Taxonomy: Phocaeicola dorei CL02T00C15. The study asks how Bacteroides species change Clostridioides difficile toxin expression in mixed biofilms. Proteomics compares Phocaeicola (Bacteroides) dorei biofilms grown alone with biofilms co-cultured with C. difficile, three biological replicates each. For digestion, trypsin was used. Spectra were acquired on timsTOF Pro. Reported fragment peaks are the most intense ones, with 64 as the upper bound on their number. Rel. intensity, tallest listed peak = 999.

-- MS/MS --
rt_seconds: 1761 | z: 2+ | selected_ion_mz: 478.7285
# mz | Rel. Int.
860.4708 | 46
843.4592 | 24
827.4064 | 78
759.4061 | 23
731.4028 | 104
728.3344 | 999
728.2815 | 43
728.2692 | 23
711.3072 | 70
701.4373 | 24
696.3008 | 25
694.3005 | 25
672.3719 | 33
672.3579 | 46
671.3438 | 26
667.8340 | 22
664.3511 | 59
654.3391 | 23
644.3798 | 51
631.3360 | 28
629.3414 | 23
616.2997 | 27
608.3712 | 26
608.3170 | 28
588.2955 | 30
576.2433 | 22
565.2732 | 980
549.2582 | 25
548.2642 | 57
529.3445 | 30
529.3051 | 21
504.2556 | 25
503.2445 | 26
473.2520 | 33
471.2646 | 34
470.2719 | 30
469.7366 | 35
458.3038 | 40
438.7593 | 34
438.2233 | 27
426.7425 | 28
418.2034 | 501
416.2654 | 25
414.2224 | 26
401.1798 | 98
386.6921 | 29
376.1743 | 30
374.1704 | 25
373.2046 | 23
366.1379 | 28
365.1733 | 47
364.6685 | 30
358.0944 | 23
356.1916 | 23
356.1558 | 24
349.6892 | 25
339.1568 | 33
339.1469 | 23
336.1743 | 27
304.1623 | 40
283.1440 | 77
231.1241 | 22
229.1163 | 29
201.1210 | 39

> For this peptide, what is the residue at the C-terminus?
Arginine, R.

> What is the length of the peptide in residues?
Residues: 7.

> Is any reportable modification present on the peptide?
No reportable modification.

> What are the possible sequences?
EVYFNER [99%]

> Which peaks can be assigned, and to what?
728.3344 -> y5, 565.2732 -> y4, 418.2034 -> y3, 401.1798 -> y3-NH3, 827.4064 -> y6, 283.1440 -> y4(2+), 711.3072 -> y5-NH3, 304.1623 -> y2, 201.1210 -> a2, 364.6685 -> y5(2+), 229.1163 -> b2, 374.1704 -> b3-H2O, 356.1558 -> y5-NH3(2+)

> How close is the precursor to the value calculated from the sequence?
Calculated m/z: 478.7272; error: +2.6 ppm.